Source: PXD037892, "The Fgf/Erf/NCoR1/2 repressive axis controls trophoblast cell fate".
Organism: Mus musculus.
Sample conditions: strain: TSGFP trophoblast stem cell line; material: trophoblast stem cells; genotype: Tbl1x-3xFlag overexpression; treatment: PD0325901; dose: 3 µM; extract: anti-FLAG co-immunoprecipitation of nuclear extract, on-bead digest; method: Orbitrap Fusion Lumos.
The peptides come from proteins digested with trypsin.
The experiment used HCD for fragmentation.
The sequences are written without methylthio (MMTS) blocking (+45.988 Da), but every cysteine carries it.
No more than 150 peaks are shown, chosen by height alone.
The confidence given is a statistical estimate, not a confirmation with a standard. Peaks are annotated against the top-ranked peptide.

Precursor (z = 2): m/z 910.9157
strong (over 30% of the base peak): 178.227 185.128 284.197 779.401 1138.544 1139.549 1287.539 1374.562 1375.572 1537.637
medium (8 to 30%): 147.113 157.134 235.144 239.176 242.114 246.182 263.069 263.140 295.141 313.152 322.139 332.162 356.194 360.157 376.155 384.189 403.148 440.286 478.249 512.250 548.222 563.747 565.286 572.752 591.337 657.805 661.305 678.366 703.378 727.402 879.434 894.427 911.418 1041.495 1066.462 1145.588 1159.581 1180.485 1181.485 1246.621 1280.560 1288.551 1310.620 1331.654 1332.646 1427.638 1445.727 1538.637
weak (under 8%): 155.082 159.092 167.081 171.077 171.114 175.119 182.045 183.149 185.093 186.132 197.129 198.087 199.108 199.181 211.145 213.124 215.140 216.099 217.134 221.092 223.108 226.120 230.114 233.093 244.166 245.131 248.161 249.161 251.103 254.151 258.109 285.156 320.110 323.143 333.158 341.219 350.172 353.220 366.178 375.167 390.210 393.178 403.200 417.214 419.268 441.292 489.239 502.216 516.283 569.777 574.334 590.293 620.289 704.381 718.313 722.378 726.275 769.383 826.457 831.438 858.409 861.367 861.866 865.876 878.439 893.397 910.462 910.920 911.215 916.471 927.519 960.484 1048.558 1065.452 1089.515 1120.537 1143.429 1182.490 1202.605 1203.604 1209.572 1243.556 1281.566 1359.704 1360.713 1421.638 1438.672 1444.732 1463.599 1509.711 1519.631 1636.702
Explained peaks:
147.113  y(1) +K
248.161  y(2) +T
478.249  y(4) +TE
591.337  y(5) +I
722.378  y(6) +M
779.401  y(7) +G
894.427  y(8) +D
1041.495  y(9) +F
1138.544  y(10) +P
569.777  y(10) 2+
1287.539  y(11) +C
1374.562  y(12) +S
1537.637  y(13) +Y
1636.702  y(14) +V
185.128  b(2) +IA
284.197  b(3) +V
512.250  y(9)-H2O 2+
1120.537  y(10)-H2O
1519.631  y(13)-H2O
516.283  b(5)-H2O
157.134  a(2)
910.920  precursor 2+
332.162  internal-VYS-H2O
350.172  internal-VYS
360.157  internal-PFD
403.200  internal-GMIT
661.305  internal-PFDGMI
186.132  b(2) isotope
1139.549  y(10) isotope
1288.551  y(11) isotope
1375.572  y(12) isotope
1538.637  y(13) isotope
ID: IAVYSCPFDGMITETK, confident
PTMs: only the fixed ones
Monoisotopic mass: 1819.8195 Da
Mass error: -1.4 ppm